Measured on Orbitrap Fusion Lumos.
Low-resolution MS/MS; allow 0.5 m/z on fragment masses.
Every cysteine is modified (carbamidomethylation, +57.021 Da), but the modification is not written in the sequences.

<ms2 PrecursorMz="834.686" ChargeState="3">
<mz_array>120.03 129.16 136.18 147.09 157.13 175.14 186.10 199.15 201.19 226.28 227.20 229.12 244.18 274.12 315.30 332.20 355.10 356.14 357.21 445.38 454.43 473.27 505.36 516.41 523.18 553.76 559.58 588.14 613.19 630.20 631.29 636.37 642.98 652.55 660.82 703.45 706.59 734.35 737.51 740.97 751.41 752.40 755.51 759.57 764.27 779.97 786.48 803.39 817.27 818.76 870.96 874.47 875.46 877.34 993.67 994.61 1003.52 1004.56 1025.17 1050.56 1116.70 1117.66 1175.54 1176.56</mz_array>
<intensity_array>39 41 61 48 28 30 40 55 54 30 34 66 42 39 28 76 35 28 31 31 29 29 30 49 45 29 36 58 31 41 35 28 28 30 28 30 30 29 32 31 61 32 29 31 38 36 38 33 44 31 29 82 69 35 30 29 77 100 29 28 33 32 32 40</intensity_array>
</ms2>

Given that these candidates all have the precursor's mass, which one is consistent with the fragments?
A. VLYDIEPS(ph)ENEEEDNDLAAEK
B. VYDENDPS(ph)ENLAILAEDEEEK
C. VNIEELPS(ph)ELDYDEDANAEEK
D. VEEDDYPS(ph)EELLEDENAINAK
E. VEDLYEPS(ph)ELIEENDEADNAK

The peptide is VEEDDYPS(ph)EELLEDENAINAK (D). Per candidate, the matched b and y ions number 4 for A, 3 for B, 3 for C, 14 for D and 4 for E.

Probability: 99%
Matched peaks:
129.16,y1-H2O+
136.18,imm(Y)
147.09,y1+
201.19,a2+
229.12,b2+
332.20,y3+
445.38,y4+
473.27,b4+
516.41,y5+
588.14,b5+ or b10-H3PO4++
751.41,b6+
752.40,b6+ 13C
874.47,y8+
993.67,b16++
1003.52,y9+
1116.70,y10+